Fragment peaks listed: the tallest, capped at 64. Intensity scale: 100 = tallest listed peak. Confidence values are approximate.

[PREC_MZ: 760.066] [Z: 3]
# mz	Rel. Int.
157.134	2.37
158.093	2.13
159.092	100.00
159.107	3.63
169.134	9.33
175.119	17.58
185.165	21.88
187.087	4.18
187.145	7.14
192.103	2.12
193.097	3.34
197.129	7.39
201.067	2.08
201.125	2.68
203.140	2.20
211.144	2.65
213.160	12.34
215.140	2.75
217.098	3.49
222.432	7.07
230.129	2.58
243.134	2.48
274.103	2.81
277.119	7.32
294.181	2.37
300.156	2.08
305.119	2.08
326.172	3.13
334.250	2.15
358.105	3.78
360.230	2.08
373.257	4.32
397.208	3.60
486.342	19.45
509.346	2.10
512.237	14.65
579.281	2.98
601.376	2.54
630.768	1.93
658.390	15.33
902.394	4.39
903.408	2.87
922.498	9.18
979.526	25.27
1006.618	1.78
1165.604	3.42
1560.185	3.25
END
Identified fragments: y1 +R (175.119); y3 +VV (373.257); y4 +I (486.342); y6 +GD (658.390); y8 +YT (922.498); y9 +G (979.526); y10 +W (1165.604); b2 +LV (213.160); b3 +F (360.230); y1-NH3 (158.093); a2 (185.165); int. PV-CO (169.134); int. PV (197.129); int. TGD (274.103); int. FE (277.119); int. VEA (300.156); int. EPV (326.172); int. PVEA (397.208); int. PVEAD (512.237); imm(W) (159.092)
Sequences that fit:
- LVFEPVEADLWGYTGDIVVR: firm
Modified residues: none
Formula: C107H160N24O31
Theoretical neutral mass: 2277.1681 Da
Taxon: Sordaria macrospora
Neutral mass: 2277.176 Da

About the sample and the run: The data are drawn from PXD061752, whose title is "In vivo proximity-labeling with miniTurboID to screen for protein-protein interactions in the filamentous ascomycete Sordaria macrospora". The analysed material came from Sordaria macrospora. Conditions of this sample: material: mycelium, biotin affinity-enriched proteins; medium: Biomalt maize medium. Proteolysis was carried out with trypsin. Instrument of acquisition: Q Exactive HF. These are deconvoluted peaks, so an ion of higher charge, the precursor included, can appear at its 1+ m/z.